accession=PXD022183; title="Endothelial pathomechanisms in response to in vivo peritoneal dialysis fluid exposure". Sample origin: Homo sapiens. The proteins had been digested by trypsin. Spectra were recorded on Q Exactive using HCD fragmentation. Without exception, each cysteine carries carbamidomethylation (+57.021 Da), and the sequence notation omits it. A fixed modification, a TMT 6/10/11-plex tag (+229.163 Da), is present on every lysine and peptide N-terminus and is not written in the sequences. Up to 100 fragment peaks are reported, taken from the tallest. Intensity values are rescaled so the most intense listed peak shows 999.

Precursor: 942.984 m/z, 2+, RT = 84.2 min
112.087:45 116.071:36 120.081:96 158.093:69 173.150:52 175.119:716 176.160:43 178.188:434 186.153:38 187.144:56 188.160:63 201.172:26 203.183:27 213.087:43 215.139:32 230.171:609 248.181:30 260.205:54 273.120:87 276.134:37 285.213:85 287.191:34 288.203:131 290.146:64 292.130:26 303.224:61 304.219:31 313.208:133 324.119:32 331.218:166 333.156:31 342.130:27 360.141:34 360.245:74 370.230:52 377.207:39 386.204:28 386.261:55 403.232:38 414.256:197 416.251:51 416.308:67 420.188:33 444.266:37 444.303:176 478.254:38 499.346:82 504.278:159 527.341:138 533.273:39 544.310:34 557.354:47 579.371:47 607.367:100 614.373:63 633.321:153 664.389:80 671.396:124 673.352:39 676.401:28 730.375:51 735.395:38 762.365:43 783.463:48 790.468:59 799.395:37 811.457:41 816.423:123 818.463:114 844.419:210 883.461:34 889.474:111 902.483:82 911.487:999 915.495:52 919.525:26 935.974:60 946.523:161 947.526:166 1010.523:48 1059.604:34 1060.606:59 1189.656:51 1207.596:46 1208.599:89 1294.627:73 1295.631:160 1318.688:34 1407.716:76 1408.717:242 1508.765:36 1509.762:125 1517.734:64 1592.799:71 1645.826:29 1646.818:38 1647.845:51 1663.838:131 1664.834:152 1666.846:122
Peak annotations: 175.119 y_1 +R; 290.146 y_2 +D; 403.232 y_3 +I; 504.278 y_4 +T; 633.321 y_5 +E; 762.365 y_6 +E; 1207.596 y_10; 1294.627 y_11 +S; 1407.716 y_12 +I; 1508.765 y_13 +T; 377.207 b_1 +M[Oxidation]; 478.254 b_2 +T; 735.395 b_5 +ISG; 1010.523 b_7 +FQ; 158.093 y_1-NH3; 273.120 y_2-NH3; 386.204 y_3-NH3; 414.256 b_2-CH4SO; 527.341 b_3-CH4SO; 614.373 b_4-CH4SO; 671.396 b_5-CH4SO; 818.463 b_6-CH4SO; 946.523 b_7-CH4SO; 1059.604 b_8-CH4SO; 112.087 imm R-NH3; 120.081 imm F; 230.171 cleaved tag; 947.526 b_7-CH4SO M+1
Best hit: M[Oxidation]TISGFQIEETIDR
How sure: near certain, 99%
Modified residues: oxidation on M1
Theoretical neutral mass: 1883.9502 Da
Bonds covered: 12 of 13
Precursor neutral mass: 1883.953 Da
Termini: one end was not made by the enzyme
Stretches of unproven order: F6-Q7